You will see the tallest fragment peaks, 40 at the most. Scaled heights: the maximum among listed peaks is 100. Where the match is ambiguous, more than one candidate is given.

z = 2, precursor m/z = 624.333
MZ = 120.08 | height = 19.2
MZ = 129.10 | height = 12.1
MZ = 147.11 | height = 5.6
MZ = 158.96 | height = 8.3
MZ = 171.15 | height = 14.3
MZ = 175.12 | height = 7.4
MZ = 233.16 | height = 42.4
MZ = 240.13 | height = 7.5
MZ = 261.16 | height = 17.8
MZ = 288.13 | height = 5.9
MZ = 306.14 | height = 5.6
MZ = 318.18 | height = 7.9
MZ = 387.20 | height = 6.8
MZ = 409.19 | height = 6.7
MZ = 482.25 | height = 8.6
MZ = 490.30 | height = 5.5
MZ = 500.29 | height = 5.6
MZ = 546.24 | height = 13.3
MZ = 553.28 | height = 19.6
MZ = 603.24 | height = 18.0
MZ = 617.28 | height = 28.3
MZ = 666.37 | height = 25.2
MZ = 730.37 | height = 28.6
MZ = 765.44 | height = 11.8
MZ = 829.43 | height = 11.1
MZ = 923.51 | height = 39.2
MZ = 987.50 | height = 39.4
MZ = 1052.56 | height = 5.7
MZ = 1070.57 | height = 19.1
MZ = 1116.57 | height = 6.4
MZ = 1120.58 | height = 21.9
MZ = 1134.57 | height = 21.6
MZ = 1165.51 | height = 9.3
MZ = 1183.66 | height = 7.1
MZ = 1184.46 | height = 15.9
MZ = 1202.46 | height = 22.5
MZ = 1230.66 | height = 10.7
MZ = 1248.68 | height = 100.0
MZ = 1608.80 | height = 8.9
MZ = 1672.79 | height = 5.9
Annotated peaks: y1 175.12 | y3 409.19 | y4 546.24 | y5 617.28 | y6 730.37 | y9 987.50 | y10 1134.57 | b2 261.16 | b3 318.18 | y4-CH4SO 482.25 | y5-CH4SO 553.28 | y6-CH4SO 666.37 | y7-CH4SO 765.44 | y9-CH4SO 923.51 | y10-CH4SO 1070.57 | y10-H2O 1116.57 | b5-H2O 500.29 | a2 233.16 | internal FGT-H2O 288.13 | internal FGT 306.14 | imm(F) 120.08
Sequence: IFGTVLAHSM[Oxidation]R
Match confidence: confident
Calculated monoisotopic mass: 1246.6492 Da | Share of listed intensity explained: 56% | Bond coverage: 8 of 10 | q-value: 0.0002 | Residues the ladder does not order: T4-V5, S9-M10

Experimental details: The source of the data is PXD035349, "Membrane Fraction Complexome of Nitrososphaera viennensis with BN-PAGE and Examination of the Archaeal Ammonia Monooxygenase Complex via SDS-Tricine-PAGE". The sample was obtained from Nitrososphaera viennensis EN76. Sample conditions: strain: EN76; material: membrane fraction; medium: freshwater medium with ammonium chloride and pyruvate; setting: continuous bioreactor culture; extract: n-dodecyl-beta-D-maltoside solubilised membrane proteins, gel bands. The peptides come from proteins digested with trypsin. Mass spectrometer: Q Exactive HF. Fragment peaks have been charge-reduced to 1+ wherever their charge could be determined.